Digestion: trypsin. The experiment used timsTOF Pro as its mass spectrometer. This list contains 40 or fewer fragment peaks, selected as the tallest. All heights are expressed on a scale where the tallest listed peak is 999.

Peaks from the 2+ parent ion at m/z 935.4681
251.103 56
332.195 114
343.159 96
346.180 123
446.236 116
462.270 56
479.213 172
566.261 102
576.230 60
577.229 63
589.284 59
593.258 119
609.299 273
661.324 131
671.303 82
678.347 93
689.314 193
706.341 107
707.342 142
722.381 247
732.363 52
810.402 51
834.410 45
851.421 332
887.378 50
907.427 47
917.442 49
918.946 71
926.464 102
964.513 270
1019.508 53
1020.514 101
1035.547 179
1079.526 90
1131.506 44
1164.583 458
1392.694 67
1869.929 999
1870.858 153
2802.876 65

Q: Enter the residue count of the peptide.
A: 16 residues in total.

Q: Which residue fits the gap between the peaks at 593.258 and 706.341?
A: The match is leucine or isoleucine (L/I): gap 113.083, residue mass 113.084.

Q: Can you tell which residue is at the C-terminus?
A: K, lysine.

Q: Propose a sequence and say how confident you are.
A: YSLDNIEAIELYNGQK
Match confidence: firm, 99%
Not ruled out: nothing close

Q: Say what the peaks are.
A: 251.103 b2 | 332.195 y3 | 343.159 int LDN | 346.180 b3-H2O | 446.236 y4 | 479.213 b4 | 576.230 b5-NH3 | 593.258 b5 | 609.299 y5 | 678.347 a6 | 689.314 b6-NH3 | 706.341 b6 | 722.381 y6 | 834.410 y7-NH3 | 851.421 y7 | 926.464 precursor-H2O(2+) | 964.513 y8 | 1019.508 b9 | 1035.547 y9 | 1131.506 b10-NH3 | 1164.583 y10 | 1869.929 precursor